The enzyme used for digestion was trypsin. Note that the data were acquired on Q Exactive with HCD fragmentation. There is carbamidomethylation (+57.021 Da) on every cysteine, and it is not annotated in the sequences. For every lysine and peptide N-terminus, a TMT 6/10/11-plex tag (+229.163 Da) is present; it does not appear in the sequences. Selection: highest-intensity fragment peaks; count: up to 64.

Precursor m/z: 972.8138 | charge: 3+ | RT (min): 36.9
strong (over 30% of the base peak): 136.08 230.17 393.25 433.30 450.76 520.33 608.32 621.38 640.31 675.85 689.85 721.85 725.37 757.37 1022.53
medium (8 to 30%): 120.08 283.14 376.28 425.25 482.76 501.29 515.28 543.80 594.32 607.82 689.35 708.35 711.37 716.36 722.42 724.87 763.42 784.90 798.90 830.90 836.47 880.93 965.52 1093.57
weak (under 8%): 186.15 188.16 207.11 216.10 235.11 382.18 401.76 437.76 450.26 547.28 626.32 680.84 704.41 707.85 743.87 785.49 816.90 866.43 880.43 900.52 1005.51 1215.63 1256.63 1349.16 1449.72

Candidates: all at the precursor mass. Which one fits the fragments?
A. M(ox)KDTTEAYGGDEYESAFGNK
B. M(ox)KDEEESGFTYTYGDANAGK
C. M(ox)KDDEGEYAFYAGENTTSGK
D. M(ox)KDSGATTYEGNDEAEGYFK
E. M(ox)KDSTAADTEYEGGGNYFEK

(C)

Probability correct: 99%
Labelled peaks: 120.08: imm. F | 136.08: imm. Y | 230.17: whole tag | 376.28: y1 | 382.18: int(YAF) | 425.25: b3^2+ | 433.30: y2 | 482.76: b4^2+ | 520.33: y3 | 547.28: b5^2+ | 621.38: y4 | 640.31: b7^2+ | 704.41: y5-H2O | 721.85: b8^2+ | 722.42: y5 | 757.37: b9^2+ | 785.49: b3-CH4SO | 830.90: b10^2+ | 836.47: y6 | 900.52: b4-CH4SO | 965.52: y7 | 1005.51: y8-NH3 | 1022.53: y8 | 1093.57: b5 | 1215.63: b7-CH4SO | 1256.63: y10 | 1449.72: b9-CH4SO